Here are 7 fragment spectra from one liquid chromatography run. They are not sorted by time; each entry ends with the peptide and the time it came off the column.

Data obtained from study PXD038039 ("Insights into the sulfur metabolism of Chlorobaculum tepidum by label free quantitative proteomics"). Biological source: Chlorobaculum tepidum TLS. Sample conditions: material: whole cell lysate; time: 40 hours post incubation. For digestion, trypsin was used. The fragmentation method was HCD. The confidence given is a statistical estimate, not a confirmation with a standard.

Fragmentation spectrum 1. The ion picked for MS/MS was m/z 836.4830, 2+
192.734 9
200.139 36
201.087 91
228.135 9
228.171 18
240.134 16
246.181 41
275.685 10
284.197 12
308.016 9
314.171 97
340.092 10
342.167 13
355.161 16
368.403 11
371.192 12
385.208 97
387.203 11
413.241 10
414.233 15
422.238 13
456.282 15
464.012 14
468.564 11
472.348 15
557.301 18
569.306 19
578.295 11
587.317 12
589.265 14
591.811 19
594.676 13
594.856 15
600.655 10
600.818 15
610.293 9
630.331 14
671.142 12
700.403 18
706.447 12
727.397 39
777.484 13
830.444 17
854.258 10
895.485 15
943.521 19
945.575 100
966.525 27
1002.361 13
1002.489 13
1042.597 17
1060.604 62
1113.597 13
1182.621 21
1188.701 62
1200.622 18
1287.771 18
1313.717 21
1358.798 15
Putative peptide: AEIAVKDPAAFSLIVK, 0.90
Fragment ions: 201.087 b_2; 228.171 y_2-H2O; 240.134 internal PAA; 246.181 y_2; 284.197 internal IAV; 314.171 b_3; 355.161 internal DPAA; 385.208 b_4; 387.203 internal PAAF; 413.241 internal EIAV; 414.233 internal AVKD; 472.348 y_4; 557.301 b_11^2+; 587.317 internal PAAFSL; 591.811 b_12-H2O^2+; 594.856 y_11^2+; 600.818 b_12^2+; 706.447 y_6; 727.397 b_7; 777.484 y_7; 895.485 b_9; 945.575 y_9; 966.525 b_10; 1042.597 y_10-H2O; 1060.604 y_10; 1113.597 b_11; 1182.621 b_12-H2O; 1188.701 y_11; 1200.622 b_12; 1287.771 y_12; 1313.717 b_13; 1358.798 y_13
tR = 155.4 min

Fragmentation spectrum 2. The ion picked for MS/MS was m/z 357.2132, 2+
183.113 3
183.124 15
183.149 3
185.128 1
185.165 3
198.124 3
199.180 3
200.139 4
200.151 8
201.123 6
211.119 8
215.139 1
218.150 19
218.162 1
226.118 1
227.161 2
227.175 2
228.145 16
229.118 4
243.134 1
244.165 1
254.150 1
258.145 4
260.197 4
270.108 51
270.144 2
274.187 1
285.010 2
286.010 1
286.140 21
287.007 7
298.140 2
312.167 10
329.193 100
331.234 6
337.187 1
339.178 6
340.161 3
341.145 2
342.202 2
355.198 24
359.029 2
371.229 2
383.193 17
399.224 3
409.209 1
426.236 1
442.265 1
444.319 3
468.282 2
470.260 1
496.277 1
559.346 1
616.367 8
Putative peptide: PGDIIAK, 0.98
Fragment ions: 200.139 y_2-H2O; 201.123 y_2-NH3; 218.150 y_2; 270.108 b_3; 286.140 internal GDI; 331.234 y_3; 342.202 internal DII; 355.198 a_4; 383.193 b_4; 399.224 internal GDII; 444.319 y_4; 468.282 a_5; 496.277 b_5; 559.346 y_5; 616.367 y_6
tR = 92.0 min

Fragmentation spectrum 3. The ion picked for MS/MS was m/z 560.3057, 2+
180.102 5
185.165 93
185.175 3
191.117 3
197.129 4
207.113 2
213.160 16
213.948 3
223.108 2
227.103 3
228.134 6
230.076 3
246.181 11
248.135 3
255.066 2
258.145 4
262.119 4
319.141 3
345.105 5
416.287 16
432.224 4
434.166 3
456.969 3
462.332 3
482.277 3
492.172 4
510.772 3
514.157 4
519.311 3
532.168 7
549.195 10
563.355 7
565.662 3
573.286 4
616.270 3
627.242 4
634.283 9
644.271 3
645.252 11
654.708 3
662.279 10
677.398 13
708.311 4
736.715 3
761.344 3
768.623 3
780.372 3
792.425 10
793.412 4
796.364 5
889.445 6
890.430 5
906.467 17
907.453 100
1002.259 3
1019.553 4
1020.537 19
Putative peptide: VLN(+0.98)DNFGIVK, 0.95
Fragment ions: 185.165 a_2; 213.160 b_2; 230.076 internal DN; 246.181 y_2; 262.119 internal NF; 319.141 internal NFG; 345.105 internal N(+0.98)DN; 416.287 y_4; 432.224 internal NFGI; 434.166 internal DNFG; 492.172 internal N(+0.98)DNF; 510.772 y_9^2+; 563.355 y_5; 677.398 y_6; 761.344 b_7; 792.425 y_7; 889.445 y_8-H2O; 890.430 y_8-NH3; 907.453 y_8; 1020.537 y_9
tR = 105.4 min

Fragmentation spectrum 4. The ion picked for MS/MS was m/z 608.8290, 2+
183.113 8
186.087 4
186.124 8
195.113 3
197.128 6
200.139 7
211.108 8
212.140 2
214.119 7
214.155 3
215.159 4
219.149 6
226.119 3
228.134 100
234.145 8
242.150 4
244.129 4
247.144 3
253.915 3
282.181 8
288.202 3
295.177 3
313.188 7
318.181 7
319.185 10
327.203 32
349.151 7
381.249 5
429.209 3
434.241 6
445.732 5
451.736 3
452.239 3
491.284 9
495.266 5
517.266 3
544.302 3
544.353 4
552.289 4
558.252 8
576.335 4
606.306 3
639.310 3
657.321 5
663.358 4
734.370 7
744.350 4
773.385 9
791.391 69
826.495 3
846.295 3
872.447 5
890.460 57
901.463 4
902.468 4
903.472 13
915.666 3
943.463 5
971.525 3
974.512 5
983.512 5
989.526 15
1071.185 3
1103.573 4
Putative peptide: LNVVGGADKESK, 0.99
Fragment ions: 186.087 internal GGA; 186.124 internal NV-CO; 200.139 a_2; 211.108 b_2-NH3; 214.119 internal NV; 228.134 b_2; 234.145 y_2; 244.129 internal DK; 313.188 internal NVV; 327.203 b_3; 445.732 y_9^2+; 491.284 y_4; 495.266 y_10^2+; 552.289 y_11^2+; 606.306 y_5; 734.370 y_7; 773.385 y_8-H2O; 791.391 y_8; 872.447 y_9-H2O; 890.460 y_9; 971.525 y_10-H2O; 983.512 b_10; 989.526 y_10; 1103.573 y_11
tR = 72.2 min

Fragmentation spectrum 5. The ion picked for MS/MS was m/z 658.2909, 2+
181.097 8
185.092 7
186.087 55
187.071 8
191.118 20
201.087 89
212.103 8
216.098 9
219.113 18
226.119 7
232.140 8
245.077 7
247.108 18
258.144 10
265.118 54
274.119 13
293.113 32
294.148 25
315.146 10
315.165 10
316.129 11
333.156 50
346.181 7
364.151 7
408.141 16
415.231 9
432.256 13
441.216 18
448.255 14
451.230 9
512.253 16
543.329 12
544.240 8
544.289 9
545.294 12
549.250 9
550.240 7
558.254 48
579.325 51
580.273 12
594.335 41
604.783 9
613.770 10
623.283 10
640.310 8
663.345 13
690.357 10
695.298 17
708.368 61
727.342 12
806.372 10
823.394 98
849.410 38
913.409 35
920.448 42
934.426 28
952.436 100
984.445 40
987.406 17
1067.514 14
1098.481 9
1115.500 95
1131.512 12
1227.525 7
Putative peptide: AEYEDEFREK, 0.99
Fragment ions: 201.087 b_2; 245.077 internal ED; 258.144 y_2-H2O; 265.118 internal EY-CO; 293.113 internal EY; 364.151 b_3; 408.141 internal YED; 415.231 y_3-NH3; 432.256 y_3; 549.250 y_8-H2O^2+; 558.254 y_8^2+; 579.325 y_4; 613.770 y_9-H2O^2+; 690.357 y_5-H2O; 708.368 y_5; 806.372 y_6-NH3; 823.394 y_6; 934.426 y_7-H2O; 952.436 y_7; 1098.481 y_8-NH3; 1115.500 y_8; 1227.525 y_9-NH3
tR = 74.9 min

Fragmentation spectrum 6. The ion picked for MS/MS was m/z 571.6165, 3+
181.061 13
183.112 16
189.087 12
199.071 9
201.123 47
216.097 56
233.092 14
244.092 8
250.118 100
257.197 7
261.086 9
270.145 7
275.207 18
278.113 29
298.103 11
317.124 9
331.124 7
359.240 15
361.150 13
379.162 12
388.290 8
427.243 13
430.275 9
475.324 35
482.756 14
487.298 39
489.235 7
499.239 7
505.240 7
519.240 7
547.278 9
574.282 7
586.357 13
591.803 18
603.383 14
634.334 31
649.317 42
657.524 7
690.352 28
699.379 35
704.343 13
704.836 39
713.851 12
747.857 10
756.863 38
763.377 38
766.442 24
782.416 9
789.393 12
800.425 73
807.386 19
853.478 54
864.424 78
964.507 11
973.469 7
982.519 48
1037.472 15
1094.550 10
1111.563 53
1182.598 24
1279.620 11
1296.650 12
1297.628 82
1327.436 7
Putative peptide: VTSQN(+0.98)AEESYQSLKK, 0.98
Fragment ions: 183.112 b_2-H2O; 189.087 internal TS; 201.123 b_2; 216.097 internal SQ; 244.092 internal QN(+0.98); 257.197 y_2-H2O; 270.145 b_3-H2O; 275.207 y_2; 331.124 internal SQN(+0.98); 361.150 internal SYQ-H2O; 379.162 internal SYQ; 388.290 y_3; 427.243 y_7^2+; 475.324 y_4; 482.756 y_8-H2O^2+; 547.278 y_9-H2O^2+; 586.357 y_5-NH3; 591.803 y_10^2+; 603.383 y_5; 649.317 y_11^2+; 704.343 y_12-H2O^2+; 704.836 y_12-NH3^2+; 747.857 y_13-H2O^2+; 756.863 y_13^2+; 766.442 y_6; 807.386 y_14^2+; 853.478 y_7; 964.507 y_8-H2O; 982.519 y_8; 1111.563 y_9; 1182.598 y_10; 1279.620 y_11-H2O; 1297.628 y_11
tR = 53.0 min

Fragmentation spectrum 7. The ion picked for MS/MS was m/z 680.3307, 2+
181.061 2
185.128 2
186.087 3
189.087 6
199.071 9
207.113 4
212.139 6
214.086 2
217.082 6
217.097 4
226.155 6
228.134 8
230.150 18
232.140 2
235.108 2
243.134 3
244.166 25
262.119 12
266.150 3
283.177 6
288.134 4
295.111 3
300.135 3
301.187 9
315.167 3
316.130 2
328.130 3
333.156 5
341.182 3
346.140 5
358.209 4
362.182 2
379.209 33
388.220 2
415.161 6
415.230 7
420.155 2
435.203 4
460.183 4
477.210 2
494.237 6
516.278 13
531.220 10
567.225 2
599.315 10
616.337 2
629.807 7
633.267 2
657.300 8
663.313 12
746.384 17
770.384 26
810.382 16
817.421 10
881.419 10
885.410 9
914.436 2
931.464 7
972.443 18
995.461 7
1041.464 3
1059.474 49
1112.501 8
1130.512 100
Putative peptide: TKASSDLYDFGR, 0.99
Fragment ions: 212.139 b_2-H2O; 230.150 b_2; 232.140 y_2; 283.177 b_3-H2O; 301.187 b_3; 362.182 y_3-NH3; 379.209 y_3; 388.220 b_4; 477.210 y_4-NH3; 494.237 y_4; 629.807 y_11^2+; 657.300 y_5; 770.384 y_6; 885.410 y_7; 972.443 y_8; 1041.464 y_9-H2O; 1059.474 y_9; 1112.501 y_10-H2O; 1130.512 y_10
tR = 79.6 min